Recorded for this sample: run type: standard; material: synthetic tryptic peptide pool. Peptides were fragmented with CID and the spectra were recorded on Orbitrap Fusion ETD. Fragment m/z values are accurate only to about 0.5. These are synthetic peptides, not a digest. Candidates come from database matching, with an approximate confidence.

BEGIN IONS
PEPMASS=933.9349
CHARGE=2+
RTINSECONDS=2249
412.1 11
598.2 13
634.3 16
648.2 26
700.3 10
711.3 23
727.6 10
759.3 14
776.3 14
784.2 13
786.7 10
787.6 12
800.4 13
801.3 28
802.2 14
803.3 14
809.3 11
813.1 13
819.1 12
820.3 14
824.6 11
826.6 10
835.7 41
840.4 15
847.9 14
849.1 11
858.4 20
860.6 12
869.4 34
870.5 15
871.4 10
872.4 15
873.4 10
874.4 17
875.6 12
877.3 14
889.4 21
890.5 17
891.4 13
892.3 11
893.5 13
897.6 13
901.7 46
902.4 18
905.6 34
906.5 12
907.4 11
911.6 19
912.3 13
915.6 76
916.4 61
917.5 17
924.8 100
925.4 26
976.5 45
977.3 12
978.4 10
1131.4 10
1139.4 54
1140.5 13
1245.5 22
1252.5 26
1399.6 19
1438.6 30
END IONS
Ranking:
1. QNSVGEIYSLQGHGFGSS (99%)
PTMs: none; Elemental formula: C80H119N23O29; Precursor error: +0.5 ppm; Matched intensity: 34%; Bond coverage: 8 of 17; Residues the ladder does not order: Q1-N2, S3-V4, G5-E6, G12-S18
Identified fragments: {"y(7)": 648.2, "y(8)": 776.3, "y(9)": 889.4, "y(10)": 976.5, "y(11)": 1139.4, "y(12)": 1252.5, "y(14)": 1438.6, "y(16)(2+)": 813.1, "y(8)-NH3": 759.3, "b(4)-NH3": 412.1, "b(6)-NH3": 598.2, "b(7)-NH3": 711.3, "b(8)-NH3": 874.4, "a(7)": 700.3, "parent-H2O(2+)": 924.8, "y(10) iso1": 977.3, "y(11) iso1": 1140.5}